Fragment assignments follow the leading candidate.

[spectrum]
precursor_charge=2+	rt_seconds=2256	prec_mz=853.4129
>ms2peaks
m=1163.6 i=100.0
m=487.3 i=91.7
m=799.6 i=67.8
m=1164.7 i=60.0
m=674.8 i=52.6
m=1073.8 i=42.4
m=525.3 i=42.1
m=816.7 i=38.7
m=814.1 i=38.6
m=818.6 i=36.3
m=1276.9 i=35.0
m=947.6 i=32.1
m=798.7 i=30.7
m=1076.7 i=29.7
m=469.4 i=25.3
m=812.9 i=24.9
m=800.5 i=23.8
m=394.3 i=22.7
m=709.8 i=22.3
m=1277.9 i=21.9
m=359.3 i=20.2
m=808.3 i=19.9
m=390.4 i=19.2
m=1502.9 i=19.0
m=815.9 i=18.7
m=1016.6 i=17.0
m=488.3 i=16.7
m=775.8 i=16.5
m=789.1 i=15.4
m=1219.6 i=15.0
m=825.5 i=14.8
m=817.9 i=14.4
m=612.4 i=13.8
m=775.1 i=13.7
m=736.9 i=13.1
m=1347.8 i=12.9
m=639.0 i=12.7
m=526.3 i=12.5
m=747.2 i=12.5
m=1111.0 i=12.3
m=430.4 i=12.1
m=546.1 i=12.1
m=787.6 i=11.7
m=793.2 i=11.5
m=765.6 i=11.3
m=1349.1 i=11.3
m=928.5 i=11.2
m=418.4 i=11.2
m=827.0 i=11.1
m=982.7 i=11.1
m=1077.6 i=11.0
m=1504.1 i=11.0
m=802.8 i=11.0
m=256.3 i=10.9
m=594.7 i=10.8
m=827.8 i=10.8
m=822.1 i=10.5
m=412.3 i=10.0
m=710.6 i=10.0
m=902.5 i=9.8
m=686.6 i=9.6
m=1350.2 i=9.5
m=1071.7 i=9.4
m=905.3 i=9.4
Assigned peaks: 390.4 y3 +WGK, 487.3 y4 +P, 686.6 y6 +AK, 787.6 y7 +T, 947.6 y8 +C[Carbamidomethyl], 1076.7 y9 +E, 1163.6 y10 +S, 1276.9 y11 +L, 639.0 y11 2+, 1347.8 y12 +A, 674.8 y12 2+, 359.3 b4, 430.4 b5 +A, 1219.6 b12, 1502.9 b14 +PW, 469.4 y4-H2O, 412.3 b5-H2O, 612.4 b7-H2O, 488.3 y4 iso1, 1077.6 y9 iso1, 1164.7 y10 iso1, 1277.9 y11 iso1
Candidates: {"GTEAALSEC[Carbamidomethyl]TAKPWGK": 0.99}
Molecular formula: C73H116N20O25S
Precursor error: -1.7 ppm
Bonds covered: 10 of 15

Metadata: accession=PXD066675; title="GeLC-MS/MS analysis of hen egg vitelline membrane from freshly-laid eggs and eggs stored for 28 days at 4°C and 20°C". Taxon: Gallus gallus. Experimental condition: strain: Lohmann Tradition laying hens; material: egg vitelline membrane; time: 28 days storage; treatment: storage at 4 °C. Digestion: trypsin. Spectrometer: LTQ Orbitrap Velos. Fragment m/z values are accurate only to about 0.5.